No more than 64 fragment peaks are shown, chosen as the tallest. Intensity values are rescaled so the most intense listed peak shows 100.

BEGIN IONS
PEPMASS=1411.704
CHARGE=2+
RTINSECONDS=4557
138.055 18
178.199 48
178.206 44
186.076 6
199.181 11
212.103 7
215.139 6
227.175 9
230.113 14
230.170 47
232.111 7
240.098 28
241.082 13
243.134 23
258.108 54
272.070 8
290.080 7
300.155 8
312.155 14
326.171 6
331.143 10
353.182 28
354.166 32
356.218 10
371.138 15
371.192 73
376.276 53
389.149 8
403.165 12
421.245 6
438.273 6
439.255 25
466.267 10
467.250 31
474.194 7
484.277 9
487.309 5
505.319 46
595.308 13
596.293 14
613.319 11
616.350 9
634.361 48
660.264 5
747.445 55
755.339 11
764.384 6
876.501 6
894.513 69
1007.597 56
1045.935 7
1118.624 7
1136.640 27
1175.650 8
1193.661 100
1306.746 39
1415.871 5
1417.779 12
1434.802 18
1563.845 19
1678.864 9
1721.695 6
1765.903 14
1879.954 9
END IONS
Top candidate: QELIEC(cam)VANSDEQLGELFLEEK(tmt)
How sure: confident
Modifications: carbamidomethylation on C6 and a TMT 6/10/11-plex tag on K22
Molecular formula: C119[13C]4H197N28[15N]O44S
Theoretical neutral mass: 2821.3894 Da
Cleavages seen: 18 of 21
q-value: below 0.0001
Protein: Elongation factor G, mitochondrial (Gfm1, Q8K0D5)
Protein positions: 252-273
Organism: Mus musculus
Precursor neutral mass: 2821.393 Da
Order not shown by the fragments: Q1-E2, C6-A8
Peak annotations:
m/z 199.181: int LI-CO
m/z 215.139: int EL-CO
m/z 227.175: int LI
m/z 230.113: a2
m/z 230.170: intact tag
m/z 240.098: b2-H2O
m/z 241.082: b2-NH3
m/z 243.134: int EL
m/z 258.108: b2
m/z 272.070: int EC(cam)-H2O
m/z 290.080: int EC(cam)
m/z 300.155: int LGE
m/z 331.143: int C(cam)VA
m/z 353.182: b3-H2O
m/z 354.166: b3-NH3
m/z 356.218: int ELI
m/z 371.138: int EC(cam)V-H2O
m/z 371.192: b3
m/z 376.276: y1
m/z 389.149: int EC(cam)V
m/z 403.165: int IEC(cam)
m/z 466.267: b4-H2O
m/z 467.250: b4-NH3
m/z 484.277: b4
m/z 487.309: y2-H2O
m/z 505.319: y2
m/z 595.308: b5-H2O
m/z 596.293: b5-NH3
m/z 613.319: b5
m/z 616.350: y3-H2O
m/z 634.361: y3
m/z 747.445: y4
m/z 755.339: b6-H2O
m/z 876.501: y5-H2O
m/z 894.513: y5
m/z 1007.597: y6
m/z 1118.624: y7-H2O
m/z 1136.640: y7
m/z 1175.650: y8-H2O
m/z 1193.661: y8
m/z 1306.746: y9
m/z 1417.779: y10-NH3
m/z 1434.802: y10
m/z 1563.845: y11
m/z 1678.864: y12
m/z 1765.903: y13
m/z 1879.954: y14

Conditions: Species sampled: Mus musculus. Experimental condition: run type: fraction series; material: liver; genotype: Hlcs floxed; time: 24 h fasted; tmt mix: eGFP-injected control and iCre-injected Hlcs liver knockout; fraction: 12. Proteolytic enzyme: trypsin. The mass spectrometer used was Orbitrap Fusion Lumos, with HCD as the fragmentation method.